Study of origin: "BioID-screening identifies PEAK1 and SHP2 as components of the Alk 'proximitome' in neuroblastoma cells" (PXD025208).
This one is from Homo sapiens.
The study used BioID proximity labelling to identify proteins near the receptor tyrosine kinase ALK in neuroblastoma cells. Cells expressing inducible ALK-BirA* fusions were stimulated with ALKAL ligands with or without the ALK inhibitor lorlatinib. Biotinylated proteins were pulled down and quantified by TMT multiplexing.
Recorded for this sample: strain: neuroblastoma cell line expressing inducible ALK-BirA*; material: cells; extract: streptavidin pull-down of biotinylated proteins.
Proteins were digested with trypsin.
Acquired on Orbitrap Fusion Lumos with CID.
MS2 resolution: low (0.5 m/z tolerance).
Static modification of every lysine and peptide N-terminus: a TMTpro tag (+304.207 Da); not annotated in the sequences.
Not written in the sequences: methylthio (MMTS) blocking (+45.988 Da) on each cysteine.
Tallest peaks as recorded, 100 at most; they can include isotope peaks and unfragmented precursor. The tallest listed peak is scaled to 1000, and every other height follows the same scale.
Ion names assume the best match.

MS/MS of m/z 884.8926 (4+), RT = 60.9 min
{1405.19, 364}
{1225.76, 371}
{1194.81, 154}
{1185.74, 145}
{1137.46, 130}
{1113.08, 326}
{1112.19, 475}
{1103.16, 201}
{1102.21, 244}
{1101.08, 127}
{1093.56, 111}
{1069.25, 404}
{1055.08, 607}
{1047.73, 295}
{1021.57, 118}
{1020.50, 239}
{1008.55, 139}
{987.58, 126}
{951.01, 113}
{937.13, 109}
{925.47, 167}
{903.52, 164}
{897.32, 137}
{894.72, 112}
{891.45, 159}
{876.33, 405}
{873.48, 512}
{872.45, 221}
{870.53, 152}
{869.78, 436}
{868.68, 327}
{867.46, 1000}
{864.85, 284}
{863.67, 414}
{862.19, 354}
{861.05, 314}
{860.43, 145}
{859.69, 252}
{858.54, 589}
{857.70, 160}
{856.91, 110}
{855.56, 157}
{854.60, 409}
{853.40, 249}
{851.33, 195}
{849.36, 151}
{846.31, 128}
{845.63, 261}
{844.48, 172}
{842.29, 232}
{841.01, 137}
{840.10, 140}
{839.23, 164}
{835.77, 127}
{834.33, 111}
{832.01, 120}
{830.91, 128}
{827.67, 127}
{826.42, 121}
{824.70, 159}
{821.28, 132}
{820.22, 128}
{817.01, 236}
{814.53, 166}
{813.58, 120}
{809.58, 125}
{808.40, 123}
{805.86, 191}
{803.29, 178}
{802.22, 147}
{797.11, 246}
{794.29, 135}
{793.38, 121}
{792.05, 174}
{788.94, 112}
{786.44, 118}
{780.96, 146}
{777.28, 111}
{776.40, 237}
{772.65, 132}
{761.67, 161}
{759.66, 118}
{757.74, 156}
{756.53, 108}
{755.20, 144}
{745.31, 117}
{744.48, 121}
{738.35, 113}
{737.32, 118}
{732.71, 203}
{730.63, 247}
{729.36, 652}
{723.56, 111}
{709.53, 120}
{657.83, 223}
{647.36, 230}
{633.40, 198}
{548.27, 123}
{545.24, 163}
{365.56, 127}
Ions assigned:
729.36 y_6
858.54 y_7
987.58 y_8
951.01 y_16^2
1008.55 y_17^2
1194.81 y_21^2
548.27 b_3
647.36 b_4
776.40 b_5
891.45 b_6
1020.50 b_7
1112.19 b_18^2
873.48 b_6-H2O
777.28 b_5+i
859.69 y_7+i
1021.57 b_7+i
Peptide call: DGAVEDEEGEGEDGEERDPETEEPLWASR
Match confidence: 99%
Other possibilities: none
Modifications: only the fixed ones
Formula: C139[13C]7H219N37[15N]2O63
Calculated monoisotopic mass: 3535.5307 Da
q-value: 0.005
Protein: Inner nuclear membrane protein Man1 (LEMD3, Q9Y2U8)
Protein's organism: Homo sapiens
Neutral mass: 3535.541 Da